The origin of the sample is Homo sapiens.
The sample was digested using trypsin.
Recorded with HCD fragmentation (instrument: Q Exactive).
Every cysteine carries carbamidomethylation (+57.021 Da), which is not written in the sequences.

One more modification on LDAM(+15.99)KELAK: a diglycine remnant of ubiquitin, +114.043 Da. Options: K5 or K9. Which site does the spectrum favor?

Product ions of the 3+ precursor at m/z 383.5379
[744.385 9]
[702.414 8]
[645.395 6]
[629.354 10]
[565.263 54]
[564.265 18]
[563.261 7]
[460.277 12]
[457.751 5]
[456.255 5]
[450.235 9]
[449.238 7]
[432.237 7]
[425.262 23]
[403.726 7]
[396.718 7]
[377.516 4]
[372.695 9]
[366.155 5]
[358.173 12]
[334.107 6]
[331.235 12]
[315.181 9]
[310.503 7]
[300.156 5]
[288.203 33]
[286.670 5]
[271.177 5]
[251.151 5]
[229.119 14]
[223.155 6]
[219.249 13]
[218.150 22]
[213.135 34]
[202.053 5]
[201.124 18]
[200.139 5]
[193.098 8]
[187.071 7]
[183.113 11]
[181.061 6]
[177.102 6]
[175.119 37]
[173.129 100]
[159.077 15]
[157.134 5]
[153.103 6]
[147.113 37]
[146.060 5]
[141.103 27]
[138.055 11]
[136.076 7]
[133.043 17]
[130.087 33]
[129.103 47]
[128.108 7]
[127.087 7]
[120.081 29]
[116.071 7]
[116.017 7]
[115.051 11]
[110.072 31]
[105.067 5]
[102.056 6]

It is K5, and not K9, that fits y1 at 147.113, y2 at 218.150 and y3 at 331.235. So it is K5: LDAM(+15.99)K(+114.04)ELAK.

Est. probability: 99%
Identified fragments: 102.056 -> imm. E | 129.103 -> y1-18 | 130.087 -> y1-17 | 147.113 -> y1 | 200.139 -> y2-18 | 201.124 -> a2 | 218.150 -> y2 | 229.119 -> b2 | 300.156 -> b3 | 331.235 -> y3 | 460.277 -> y4 | 702.414 -> y5